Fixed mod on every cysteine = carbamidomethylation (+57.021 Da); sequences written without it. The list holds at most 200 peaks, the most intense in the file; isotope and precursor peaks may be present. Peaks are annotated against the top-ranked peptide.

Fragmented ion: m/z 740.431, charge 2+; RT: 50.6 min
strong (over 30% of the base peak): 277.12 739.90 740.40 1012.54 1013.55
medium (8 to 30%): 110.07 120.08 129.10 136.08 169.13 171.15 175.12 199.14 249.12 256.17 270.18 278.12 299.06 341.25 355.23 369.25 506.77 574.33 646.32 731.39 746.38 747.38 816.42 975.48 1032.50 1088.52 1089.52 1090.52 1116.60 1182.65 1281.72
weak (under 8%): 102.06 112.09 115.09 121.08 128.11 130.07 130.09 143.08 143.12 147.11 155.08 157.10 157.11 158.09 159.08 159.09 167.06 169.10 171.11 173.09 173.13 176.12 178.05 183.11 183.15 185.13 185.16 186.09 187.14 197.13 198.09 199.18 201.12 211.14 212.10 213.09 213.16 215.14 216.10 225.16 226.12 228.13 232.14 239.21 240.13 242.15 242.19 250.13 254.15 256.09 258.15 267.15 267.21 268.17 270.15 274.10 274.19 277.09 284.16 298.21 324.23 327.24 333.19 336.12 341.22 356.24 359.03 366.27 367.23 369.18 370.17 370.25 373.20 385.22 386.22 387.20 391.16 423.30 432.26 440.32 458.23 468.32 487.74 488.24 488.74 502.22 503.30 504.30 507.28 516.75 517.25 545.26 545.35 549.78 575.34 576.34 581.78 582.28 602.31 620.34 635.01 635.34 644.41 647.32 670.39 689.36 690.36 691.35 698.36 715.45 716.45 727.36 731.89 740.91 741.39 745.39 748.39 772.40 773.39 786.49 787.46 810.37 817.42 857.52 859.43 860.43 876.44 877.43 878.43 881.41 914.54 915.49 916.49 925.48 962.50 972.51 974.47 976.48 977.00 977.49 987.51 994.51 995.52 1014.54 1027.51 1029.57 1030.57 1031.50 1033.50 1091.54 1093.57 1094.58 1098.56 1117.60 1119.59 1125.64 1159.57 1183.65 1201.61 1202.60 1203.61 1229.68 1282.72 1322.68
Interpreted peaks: 175.12 y1, 387.20 y3, 458.23 y4, 646.32 y6, 745.39 y7, 816.42 y8, 915.49 y9, 1012.54 y10, 506.77 y10²⁺, 1125.64 y11, 1182.65 y12, 1281.72 y13, 199.14 b2, 298.21 b3, 355.23 b4, 468.32 b5, 157.11 y1-H2O, 158.09 y1-NH3, 370.17 y3-NH3, 171.15 a2, 327.24 a4, 440.32 a5, 256.17 internal VVG, 268.17 internal GLP, 270.18 internal VGL, 367.23 internal VGLP, 369.25 internal VVGL, 112.09 imm(R-NH3), 176.12 y1 13C, 356.24 b4 13C, 370.25 internal VVGL 13C, 507.28 y10²⁺ 13C, 647.32 y6 13C, 817.42 y8 13C, 916.49 y9 13C, 1013.55 y10 13C, 1183.65 y12 13C, 1282.72 y13 13C
Peptide matches:
  VVVGLPVAVTSAPDR (almost certain)
PTMs: none | Molecular formula: C66H114N18O20 | Source protein: Monooxygenase (FRAAL5377, Q0REU5) | Protein positions: 213-227 | Species: Frankia alni | Order not fixed by the main ion series: T10-S11, P13-D14
Probable second peptide in the scan: FEIGGPMGDAGLTGR (2+, m/z 739.36): 232.14 y2, 277.12 b2, 333.19 y3, 503.30 y5, 574.33 y6, 689.36 y7, 746.38 y8, 974.47 y10, 1031.50 y11, 1088.52 y12

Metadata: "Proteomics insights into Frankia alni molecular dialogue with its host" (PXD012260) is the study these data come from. Species sampled: Frankia alni ACN14a. Experimental condition: strain: ACN14a. Digestion enzyme: trypsin. Measured on Q Exactive.